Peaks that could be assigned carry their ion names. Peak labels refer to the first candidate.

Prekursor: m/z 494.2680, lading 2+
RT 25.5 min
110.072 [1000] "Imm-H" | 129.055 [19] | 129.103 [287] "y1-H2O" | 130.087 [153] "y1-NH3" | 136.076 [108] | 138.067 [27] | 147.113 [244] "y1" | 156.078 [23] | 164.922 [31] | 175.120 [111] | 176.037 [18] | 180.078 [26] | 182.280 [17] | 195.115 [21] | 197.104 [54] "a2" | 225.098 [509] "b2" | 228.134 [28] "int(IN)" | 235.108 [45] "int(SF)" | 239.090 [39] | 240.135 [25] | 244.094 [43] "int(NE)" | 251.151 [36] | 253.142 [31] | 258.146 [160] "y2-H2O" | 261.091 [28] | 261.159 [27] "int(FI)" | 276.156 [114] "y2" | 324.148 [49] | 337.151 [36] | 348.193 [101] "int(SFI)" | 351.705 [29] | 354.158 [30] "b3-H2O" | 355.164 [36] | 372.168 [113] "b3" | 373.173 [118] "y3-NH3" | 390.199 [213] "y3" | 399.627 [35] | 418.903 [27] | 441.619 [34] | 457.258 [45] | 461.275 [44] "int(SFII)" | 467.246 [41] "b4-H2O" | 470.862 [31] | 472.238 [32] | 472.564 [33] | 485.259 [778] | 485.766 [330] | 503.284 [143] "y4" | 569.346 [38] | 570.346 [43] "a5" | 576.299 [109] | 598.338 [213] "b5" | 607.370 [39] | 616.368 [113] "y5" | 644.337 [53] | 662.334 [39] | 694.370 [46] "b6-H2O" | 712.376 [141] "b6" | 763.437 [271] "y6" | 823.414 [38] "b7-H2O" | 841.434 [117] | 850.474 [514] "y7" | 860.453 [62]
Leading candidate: HSFIINEK
Certainty: 0.99
Elemental formula: C45H70N12O13 | Theoretical neutral mass: 986.5185 Da | Error: +3.0 ppm | Order not shown by the fragments: none

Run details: In terms of species, the sample is from Homo sapiens. Precursors were fragmented using HCD.